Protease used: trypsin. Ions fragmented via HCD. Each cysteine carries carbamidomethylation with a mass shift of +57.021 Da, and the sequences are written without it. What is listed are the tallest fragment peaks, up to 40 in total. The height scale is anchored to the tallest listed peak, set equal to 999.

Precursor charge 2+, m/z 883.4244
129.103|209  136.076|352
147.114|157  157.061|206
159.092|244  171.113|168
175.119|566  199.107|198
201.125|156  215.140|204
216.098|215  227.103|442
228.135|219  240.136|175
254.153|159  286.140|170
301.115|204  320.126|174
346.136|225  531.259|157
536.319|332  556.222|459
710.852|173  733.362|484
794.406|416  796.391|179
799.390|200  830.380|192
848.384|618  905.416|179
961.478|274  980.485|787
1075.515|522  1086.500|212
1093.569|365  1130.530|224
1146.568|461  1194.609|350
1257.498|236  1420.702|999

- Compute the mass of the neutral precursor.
  1764.834 Da. Working: subtract the proton mass 1.00728 from the m/z, then multiply by 2.

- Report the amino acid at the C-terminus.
  Arginine [R].

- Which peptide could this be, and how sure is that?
  GSNSPETLWEEFTLR
ID confidence: 99%
Could also be: none found

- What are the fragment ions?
  175.119 [y1], 536.319 [y4], 794.406 [y6], 980.485 [y7], 1093.569 [y8], 1194.609 [y9], 1420.702 [y11], 710.852 [y11++], 346.136 [b4], 159.092 [imm. W]